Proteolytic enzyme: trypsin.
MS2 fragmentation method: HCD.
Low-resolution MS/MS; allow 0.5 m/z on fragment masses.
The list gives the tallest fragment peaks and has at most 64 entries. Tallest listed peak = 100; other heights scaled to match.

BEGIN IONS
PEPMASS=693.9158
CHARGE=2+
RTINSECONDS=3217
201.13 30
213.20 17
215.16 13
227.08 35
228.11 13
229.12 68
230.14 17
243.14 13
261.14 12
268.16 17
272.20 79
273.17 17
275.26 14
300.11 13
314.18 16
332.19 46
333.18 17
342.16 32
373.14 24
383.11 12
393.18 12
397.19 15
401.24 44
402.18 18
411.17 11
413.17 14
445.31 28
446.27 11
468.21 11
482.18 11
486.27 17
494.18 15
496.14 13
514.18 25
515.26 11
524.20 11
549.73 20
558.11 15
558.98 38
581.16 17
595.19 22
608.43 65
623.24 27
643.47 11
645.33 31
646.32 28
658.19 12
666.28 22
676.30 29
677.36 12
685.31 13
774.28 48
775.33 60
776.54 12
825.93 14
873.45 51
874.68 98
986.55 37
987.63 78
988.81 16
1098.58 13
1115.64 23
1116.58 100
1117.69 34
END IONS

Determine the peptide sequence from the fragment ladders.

With a charge of 2+, the precursor at m/z 693.9158 amounts to 1385.817 Da as a neutral molecule.

Take water plus a proton (19.018) as the start and read the y series from the C-terminus:
y2 275.26: +256.24 = tentatively K/Q + K/Q
y3 332.19: +56.93 = G
y4 445.31: +113.12 = L/I
y6 645.33: +200.02 = a gap (could be A + E, or L/I + S, or T + V, in either order)
y7 774.28: +128.95 = E
y8 873.45: +99.17 = V
y9 986.55: +113.10 = L/I
y10 1115.64: +129.09 = E
Gap between the last y ion and the whole peptide (MH+): 271.18 = a gap (could be D + R, in either order)

b ions in order from the N-terminus, measured from a proton (1.007):
b(n) 272.20: +271.19 = a gap (could be D + R, in either order)
b(n) 401.24: +129.04 = E
b(n) 514.18: +112.94 = L/I

That gives [271.19]ELVE[200.02]LG[256.24]; these steps do not settle the rest. L = Leu or Ile.

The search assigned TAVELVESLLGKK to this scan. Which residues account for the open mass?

The gap of 271.19 is TAV, calculated 271.153.
The gap of 200.02 is SL, calculated 200.116.
The gap of 256.24 is KK, calculated 256.190.
The peptide's calculated mass is 1385.813 Da.

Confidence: confident, 99%
What each peak is: 275.26 -> y2, 332.19 -> y3, 445.31 -> y4, 645.33 -> y6, 774.28 -> y7, 873.45 -> y8, 986.55 -> y9, 1115.64 -> y10, 643.47 -> y12^2, 272.20 -> b3, 401.24 -> b4, 514.18 -> b5, 1098.58 -> y10-NH3, 383.11 -> b4-H2O, 496.14 -> b5-H2O, 595.19 -> b6-H2O, 373.14 -> a4, 486.27 -> a5, 314.18 -> y3-H2O or y6-H2O^2, 558.11 -> y5 or y10^2, 446.27 -> y4 13C, 515.26 -> b5 13C